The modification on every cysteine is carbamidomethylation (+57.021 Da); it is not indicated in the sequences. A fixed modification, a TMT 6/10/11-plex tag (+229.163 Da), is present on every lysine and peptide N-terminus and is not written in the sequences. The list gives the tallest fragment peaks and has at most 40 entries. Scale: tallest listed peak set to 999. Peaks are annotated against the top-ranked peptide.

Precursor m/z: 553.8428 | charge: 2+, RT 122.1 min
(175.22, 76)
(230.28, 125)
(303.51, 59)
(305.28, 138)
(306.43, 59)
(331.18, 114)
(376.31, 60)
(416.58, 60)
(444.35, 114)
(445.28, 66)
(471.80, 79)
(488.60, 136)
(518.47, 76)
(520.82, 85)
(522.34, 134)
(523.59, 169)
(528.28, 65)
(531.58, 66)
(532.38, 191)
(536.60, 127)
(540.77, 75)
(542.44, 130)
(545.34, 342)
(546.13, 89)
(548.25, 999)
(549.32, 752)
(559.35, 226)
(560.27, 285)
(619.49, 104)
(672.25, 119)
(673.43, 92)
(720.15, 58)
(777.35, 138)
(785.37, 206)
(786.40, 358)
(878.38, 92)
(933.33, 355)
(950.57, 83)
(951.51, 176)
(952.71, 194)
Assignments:
* 175.22 = y_1 +R
* 548.25 = y_4 +LLF
* 331.18 = b_1 +T
* 444.35 = b_2 +L
* 559.35 = b_3 +D
* 672.25 = b_4 +L
* 785.37 = b_5 +L
Likeliest peptide: TLDLLFR
ID confidence: 95%
PTMs: only the fixed ones | Formula: C49[13C]4H88N11[15N]O13 | Theoretical neutral mass: 1105.6698 Da | Mass error: +1.1 ppm | Intensity explained: 27% | Bonds covered: 6 of 6 | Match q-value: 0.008 | Protein: AP-4 complex subunit epsilon (PAPYR_6593, A0ABQ8ULY5) | Protein positions: 484-490 | Residues the ladder does not order: none

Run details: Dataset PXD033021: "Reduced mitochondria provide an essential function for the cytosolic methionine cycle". Species of origin: Paratrimastix pyriformis. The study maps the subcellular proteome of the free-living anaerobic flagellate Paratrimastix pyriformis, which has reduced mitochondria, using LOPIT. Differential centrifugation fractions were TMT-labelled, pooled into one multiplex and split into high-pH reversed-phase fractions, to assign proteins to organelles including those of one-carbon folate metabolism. Sample details: material: cells; tmt channels: differential centrifugation subcellular fractions (LOPIT). The proteins had been digested by trypsin. Spectra were recorded on Orbitrap Fusion using CID fragmentation. The fragment scans are low resolution (about ±0.5 m/z).